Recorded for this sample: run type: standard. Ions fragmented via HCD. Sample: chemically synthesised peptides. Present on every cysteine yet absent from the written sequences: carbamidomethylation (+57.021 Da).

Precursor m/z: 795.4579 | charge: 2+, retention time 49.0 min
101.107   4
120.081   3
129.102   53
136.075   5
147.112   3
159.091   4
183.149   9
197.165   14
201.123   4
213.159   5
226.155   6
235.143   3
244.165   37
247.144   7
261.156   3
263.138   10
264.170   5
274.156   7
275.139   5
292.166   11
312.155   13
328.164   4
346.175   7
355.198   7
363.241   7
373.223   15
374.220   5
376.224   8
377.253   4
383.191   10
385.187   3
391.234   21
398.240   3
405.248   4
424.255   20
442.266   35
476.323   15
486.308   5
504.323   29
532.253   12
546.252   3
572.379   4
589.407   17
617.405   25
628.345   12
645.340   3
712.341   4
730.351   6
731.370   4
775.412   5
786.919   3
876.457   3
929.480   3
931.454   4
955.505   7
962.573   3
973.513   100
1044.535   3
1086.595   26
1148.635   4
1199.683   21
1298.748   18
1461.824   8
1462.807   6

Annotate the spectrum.
101.107,a1
120.081,imm(F)
129.102,y1-H2O
136.075,imm(Y)
147.112,y1
159.091,imm(W)
213.159,int. VI
226.155,y2-H2O
235.143,int. YV-CO
244.165,y2
263.138,int. YV
264.170,a2
274.156,b2-H2O
275.139,b2-NH3
292.166,b2
328.164,int. PTF-H2O
346.175,int. PTF
363.241,a3
373.223,b3-H2O
376.224,int. YVI
385.187,int. WPT
391.234,b3
424.255,y4-H2O
442.266,y4
476.323,a4
486.308,b4-H2O
504.323,b4
532.253,int. PTFW
589.407,a5
617.405,b5
628.345,y5
730.351,int. PTFWPT
775.412,y6
876.457,y7
955.505,y8-H2O
962.573,b8
973.513,y8
1086.595,y9
1199.683,y10
1298.748,y11
1461.824,y12

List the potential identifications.
1. KYVIIPTFWPTPK	99%

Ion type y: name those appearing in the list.
y1, y2, y4, y5, y6, y7, y8, y9, y10, y11 and y12.

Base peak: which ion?
Identity of m/z 973.513: y8 - the last 8 residues (PTFWPTPK), charge 1+.